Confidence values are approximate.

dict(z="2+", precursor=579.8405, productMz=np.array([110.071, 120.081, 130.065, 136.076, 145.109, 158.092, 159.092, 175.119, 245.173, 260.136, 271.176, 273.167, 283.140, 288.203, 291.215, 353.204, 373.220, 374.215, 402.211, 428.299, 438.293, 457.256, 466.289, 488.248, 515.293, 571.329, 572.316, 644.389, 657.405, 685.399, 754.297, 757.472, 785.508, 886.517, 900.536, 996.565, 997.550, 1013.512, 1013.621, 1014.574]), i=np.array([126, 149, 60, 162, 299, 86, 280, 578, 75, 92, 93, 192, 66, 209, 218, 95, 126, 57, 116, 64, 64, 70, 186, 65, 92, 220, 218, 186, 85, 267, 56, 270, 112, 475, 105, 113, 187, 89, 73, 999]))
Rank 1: [iTRAQ4plex]-QELGLWLR (prob. 99%)
Molecular formula: C51[13C]3H87N14[15N]O13
Calculated mass: 1157.6679 Da
Explained intensity: 55%
Taxon: Mus musculus
Precursor neutral mass: 1157.666 Da
What each peak is:
175.119  y1
288.203  y2
644.389  y5
757.472  y6
886.517  y7
273.167  b1
402.211  b2
515.293  b3
572.316  b4
685.399  b5
158.092  y1-NH3
271.176  y2-NH3
457.256  y3-NH3
245.173  a1
374.215  a2
657.405  a5
571.329  prec-NH3++
159.092  immonium W
145.109  tag ion

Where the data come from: Species: Mus musculus. The sample: material: sperm; itraq mix: Cmtm4 knockout and wild type. Enzyme used for proteolysis: trypsin. Data were collected on Q Exactive.